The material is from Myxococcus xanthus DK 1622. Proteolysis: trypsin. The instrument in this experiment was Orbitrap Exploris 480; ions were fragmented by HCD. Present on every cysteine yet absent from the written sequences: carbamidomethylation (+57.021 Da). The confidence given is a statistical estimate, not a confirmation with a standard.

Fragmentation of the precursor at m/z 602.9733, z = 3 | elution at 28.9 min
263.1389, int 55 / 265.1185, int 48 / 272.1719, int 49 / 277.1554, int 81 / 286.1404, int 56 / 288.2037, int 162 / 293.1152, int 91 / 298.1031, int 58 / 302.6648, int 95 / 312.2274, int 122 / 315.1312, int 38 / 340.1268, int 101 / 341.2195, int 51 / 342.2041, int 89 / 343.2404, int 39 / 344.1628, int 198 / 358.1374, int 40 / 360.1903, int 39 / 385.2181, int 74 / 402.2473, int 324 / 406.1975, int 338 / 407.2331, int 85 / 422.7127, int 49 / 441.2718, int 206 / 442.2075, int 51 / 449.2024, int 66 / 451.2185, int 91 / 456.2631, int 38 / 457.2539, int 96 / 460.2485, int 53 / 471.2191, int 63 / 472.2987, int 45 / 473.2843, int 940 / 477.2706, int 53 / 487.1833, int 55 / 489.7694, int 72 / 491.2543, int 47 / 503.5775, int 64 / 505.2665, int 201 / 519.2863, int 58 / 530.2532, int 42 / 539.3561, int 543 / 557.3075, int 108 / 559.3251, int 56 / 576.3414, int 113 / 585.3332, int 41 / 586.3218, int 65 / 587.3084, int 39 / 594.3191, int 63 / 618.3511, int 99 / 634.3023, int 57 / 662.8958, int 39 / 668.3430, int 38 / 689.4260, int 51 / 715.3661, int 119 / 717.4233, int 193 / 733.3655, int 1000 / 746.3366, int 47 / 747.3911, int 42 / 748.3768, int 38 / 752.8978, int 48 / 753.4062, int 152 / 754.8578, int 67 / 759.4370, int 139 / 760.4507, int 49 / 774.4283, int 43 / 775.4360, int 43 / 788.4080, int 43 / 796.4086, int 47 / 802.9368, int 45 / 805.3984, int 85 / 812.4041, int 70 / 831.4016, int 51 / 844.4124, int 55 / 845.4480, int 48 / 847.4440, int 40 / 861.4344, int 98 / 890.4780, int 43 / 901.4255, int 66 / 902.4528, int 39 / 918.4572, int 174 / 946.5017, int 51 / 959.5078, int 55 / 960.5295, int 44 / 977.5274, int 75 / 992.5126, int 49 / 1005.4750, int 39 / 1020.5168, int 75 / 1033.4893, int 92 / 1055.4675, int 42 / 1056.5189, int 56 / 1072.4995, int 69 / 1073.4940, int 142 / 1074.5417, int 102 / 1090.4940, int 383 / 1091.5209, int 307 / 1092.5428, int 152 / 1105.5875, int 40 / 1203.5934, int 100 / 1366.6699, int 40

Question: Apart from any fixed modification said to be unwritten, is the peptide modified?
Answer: No.

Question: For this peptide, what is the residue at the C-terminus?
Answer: Arginine, R.

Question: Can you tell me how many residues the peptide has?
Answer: Its length is 16 residues.

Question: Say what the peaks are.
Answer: y2 = 288.2037, y3 = 402.2473, y4 = 473.2843, y5++ = 302.6648, y6 = 733.3655, y7 = 861.4344, y8 = 918.4572, y9 = 1033.4893, y10 = 1090.4940, b3 = 312.2274, b4 = 441.2718, b6 = 717.4233, b7 = 774.4283, b9 = 946.5017, b10 = 1074.5417, b11 = 1203.5934, y3-NH3 = 385.2181, y4-NH3 = 456.2631, y5-NH3 = 587.3084, y6-H2O = 715.3661, y7-NH3 = 844.4124, y8-NH3 = 901.4255, y8-NH3++ = 451.2185, y10-H2O = 1072.4995, b5-H2O = 586.3218, b10-H2O = 1056.5189, a6 = 689.4260, int EY-CO = 265.1185, int YI = 277.1554, int IGD = 286.1404, int EY = 293.1152, int GQE = 315.1312, int VLE = 342.2041, int GDGQ = 358.1374, int LEY = 406.1975, int YIGD = 449.2024, int VLEY = 505.2665, int LEYI = 519.2863, b7 isotope = 775.4360

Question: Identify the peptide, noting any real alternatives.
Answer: VVLEYIGDGQEMANLR
Chance of being right: 0.99

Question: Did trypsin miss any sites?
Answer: Count: 0.